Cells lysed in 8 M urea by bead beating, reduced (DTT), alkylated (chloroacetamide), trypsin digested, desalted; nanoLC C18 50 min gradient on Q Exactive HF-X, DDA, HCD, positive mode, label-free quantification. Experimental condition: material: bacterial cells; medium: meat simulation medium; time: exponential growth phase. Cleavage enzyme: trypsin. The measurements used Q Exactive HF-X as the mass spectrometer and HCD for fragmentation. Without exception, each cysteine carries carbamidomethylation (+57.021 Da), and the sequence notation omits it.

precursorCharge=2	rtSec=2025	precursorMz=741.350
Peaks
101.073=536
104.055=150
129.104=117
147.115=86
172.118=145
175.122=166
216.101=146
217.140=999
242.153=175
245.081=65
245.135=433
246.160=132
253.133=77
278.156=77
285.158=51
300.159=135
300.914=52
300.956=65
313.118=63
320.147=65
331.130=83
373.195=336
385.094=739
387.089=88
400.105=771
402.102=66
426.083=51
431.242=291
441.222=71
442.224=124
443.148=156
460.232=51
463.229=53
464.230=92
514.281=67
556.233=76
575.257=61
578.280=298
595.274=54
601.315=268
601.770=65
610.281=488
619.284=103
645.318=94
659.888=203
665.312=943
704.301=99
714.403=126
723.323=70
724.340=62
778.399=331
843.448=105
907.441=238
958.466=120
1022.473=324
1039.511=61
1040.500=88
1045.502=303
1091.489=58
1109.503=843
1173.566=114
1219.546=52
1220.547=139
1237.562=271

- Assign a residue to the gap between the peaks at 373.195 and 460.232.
  Difference 87.037, in line with serine (S) (residue mass 87.032).

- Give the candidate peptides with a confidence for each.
  #1 MLQSDEISM[Oxidation]GQAR | very strong, 99%

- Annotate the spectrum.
  175.122: y1 +R; 246.160: y2 +A; 431.242: y4 +GQ; 578.280: y5 +M[Oxidation]; 665.312: y6 +S; 778.399: y7 +I; 907.441: y8 +E; 1022.473: y9 +D; 1109.503: y10 +S; 1237.562: y11 +Q; 619.284: y11++; 245.135: b2 +ML; 373.195: b3 +Q; 460.232: b4 +S; 575.257: b5 +D; 704.301: b6 +E; 514.281: y5-CH4SO; 601.315: y6-CH4SO; 714.403: y7-CH4SO; 843.448: y8-CH4SO; 958.466: y9-CH4SO; 1045.502: y10-CH4SO; 1091.489: y10-H2O; 1173.566: y11-CH4SO; 1219.546: y11-H2O; 1220.547: y11-NH3; 610.281: y11-H2O++; 217.140: a2; 216.101: int QS; 242.153: int LQ; 245.081: int DE; 313.118: int QSD-H2O; 331.130: int QSD; 101.073: Imm-Q; 104.055: Imm-M

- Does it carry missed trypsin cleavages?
  Missed cleavages: none.

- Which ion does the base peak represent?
  The ion a2 gives the peak at m/z 217.140; it corresponds to the first 2 residues (ML), charge 1+, minus CO.